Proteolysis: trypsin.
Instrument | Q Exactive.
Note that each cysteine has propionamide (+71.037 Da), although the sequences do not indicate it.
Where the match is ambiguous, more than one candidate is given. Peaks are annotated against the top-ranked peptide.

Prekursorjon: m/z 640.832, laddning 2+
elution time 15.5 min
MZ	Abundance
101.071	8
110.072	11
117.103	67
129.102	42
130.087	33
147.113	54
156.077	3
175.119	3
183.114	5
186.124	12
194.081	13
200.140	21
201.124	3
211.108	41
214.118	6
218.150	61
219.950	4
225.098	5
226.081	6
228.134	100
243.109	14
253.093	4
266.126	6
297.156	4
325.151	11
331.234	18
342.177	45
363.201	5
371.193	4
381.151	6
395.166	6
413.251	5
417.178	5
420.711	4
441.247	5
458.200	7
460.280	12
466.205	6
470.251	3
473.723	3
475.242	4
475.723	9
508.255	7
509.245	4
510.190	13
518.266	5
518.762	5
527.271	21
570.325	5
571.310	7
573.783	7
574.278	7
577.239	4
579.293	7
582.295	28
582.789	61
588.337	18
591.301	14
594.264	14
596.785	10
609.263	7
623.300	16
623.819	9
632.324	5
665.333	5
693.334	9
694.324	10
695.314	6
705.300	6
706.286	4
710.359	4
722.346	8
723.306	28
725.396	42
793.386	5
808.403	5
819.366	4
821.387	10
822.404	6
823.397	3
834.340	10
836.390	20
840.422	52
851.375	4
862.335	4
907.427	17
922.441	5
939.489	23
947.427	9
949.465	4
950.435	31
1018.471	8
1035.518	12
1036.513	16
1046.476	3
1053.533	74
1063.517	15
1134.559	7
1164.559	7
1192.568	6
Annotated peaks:
| m/z | ion |
|---|---|
| 147.11 | y1 +K |
| 218.15 | y2 +A |
| 331.23 | y3 +I |
| 460.28 | y4 +E |
| 588.34 | y5 +Q |
| 725.40 | y6 +H |
| 363.20 | y6++ |
| 840.42 | y7 +D |
| 420.71 | y7++ |
| 939.49 | y8 +V |
| 470.25 | y8++ |
| 1053.53 | y9 +N |
| 527.27 | y9++ |
| 591.30 | y10++ +Q |
| 228.13 | b2 +VQ |
| 342.18 | b3 +N |
| 441.25 | b4 +V |
| 693.33 | b6 +DH |
| 821.39 | b7 +Q |
| 950.44 | b8 +E |
| 475.72 | b8++ |
| 1063.52 | b9 +I |
| 1134.56 | b10 +A |
| 129.10 | y1-H2O |
| 130.09 | y1-NH3 |
| 201.12 | y2-NH3 |
| 570.33 | y5-H2O |
| 571.31 | y5-NH3 |
| 822.40 | y7-H2O |
| 823.40 | y7-NH3 |
| 1035.52 | y9-H2O |
| 1036.51 | y9-NH3 |
| 518.27 | y9-H2O++ |
| 518.76 | y9-NH3++ |
| 1164.56 | y10-NH3 |
| 582.30 | y10-H2O++ |
| 582.79 | y10-NH3++ |
| 211.11 | b2-NH3 |
| 325.15 | b3-NH3 |
| 200.14 | a2 |
| 413.25 | a4 |
| 665.33 | a6 |
| 922.44 | a8 |
| 632.32 | p-NH3++ |
| 186.12 | int. NV-CO |
| 214.12 | int. NV |
| 225.10 | int. DH-CO |
| 243.11 | int. QN |
| 253.09 | int. DH |
| 266.13 | int. HQ |
| 371.19 | int. QEI |
| 381.15 | int. DHQ |
| 395.17 | int. HQE |
| 466.21 | int. NVDH |
| 508.26 | int. HQEI |
| 101.07 | imm(Q) |
| 110.07 | imm(H) |
Possible peptides:
1. VQNVDHQEIAK	99%
Modified residues: none | Monoisotopic mass: 1279.6521 Da | Bonds covered: 10 of 10 | Neutral mass: 1279.649 Da | Order not shown by the fragments: none